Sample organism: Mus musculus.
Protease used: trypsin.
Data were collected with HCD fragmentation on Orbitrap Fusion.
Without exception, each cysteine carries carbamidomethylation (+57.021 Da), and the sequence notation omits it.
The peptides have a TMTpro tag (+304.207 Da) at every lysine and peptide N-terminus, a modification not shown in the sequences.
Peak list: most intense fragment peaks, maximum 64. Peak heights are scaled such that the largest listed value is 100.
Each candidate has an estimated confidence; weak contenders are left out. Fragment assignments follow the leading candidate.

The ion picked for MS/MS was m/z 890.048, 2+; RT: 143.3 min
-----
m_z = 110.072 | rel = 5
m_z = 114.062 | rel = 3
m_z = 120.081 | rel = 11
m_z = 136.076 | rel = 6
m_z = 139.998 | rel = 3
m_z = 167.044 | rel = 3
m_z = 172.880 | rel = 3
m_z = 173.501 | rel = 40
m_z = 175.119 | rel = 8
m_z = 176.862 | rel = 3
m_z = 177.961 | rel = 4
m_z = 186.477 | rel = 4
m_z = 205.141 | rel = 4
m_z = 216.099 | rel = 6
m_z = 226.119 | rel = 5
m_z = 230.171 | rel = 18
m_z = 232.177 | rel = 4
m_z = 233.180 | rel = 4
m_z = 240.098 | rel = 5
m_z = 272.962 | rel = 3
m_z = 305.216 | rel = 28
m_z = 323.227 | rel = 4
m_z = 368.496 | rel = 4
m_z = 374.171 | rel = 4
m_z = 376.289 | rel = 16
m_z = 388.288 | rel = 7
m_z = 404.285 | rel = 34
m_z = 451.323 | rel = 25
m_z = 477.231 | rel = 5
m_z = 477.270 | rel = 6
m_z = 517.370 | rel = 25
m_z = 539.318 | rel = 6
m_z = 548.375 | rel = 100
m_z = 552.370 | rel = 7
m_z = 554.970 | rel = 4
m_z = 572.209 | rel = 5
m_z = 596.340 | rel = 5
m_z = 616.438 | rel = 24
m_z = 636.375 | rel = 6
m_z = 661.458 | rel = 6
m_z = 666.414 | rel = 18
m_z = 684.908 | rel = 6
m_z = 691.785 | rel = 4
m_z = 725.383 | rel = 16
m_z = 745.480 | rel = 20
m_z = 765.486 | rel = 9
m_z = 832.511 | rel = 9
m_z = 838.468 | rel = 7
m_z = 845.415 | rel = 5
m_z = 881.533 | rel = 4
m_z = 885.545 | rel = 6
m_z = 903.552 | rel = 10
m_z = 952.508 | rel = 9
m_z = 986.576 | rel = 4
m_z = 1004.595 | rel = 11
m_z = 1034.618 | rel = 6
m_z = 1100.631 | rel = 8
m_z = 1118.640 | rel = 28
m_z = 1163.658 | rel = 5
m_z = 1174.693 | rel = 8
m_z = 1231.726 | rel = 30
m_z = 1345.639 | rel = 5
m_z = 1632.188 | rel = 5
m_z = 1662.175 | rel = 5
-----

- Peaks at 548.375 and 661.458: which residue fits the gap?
  A residue mass of 113.084, that of leucine or isoleucine (L/I), matches the observed gap of 113.083.

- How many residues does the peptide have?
  11 residues.

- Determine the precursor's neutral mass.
  1778.081 Da. Working: subtract the proton mass 1.00728 from the m/z, then multiply by 2.

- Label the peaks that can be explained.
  [(451.323, "y1 +K"), (548.375, "y2 +P"), (661.458, "y3 +I"), (1034.618, "y7"), (1163.658, "y8 +E"), (404.285, "b1 +V"), (517.370, "b2 +I"), (616.438, "b3 +V"), (745.480, "b4 +E"), (832.511, "b5 +S"), (903.552, "b6 +A"), (1004.595, "b7 +T"), (1118.640, "b8 +N"), (1231.726, "b9 +I"), (885.545, "b6-H2O"), (1100.631, "b8-H2O"), (376.289, "a1"), (881.533, "parent-NH3^2+"), (216.099, "int(TN)"), (374.171, "int(SATN)"), (305.216, "intact tag")]

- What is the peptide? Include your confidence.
  VIVESATNIPK (prob. 99%)
Another precursor seems to contribute: FSGELNNEGCFSQQVNTK, 3+, precursor 889.78. Ions: b2 539.318, y2 552.370, b3 596.340, y3 666.414, b4 725.383, y4 765.486, b5 838.468, b6 952.508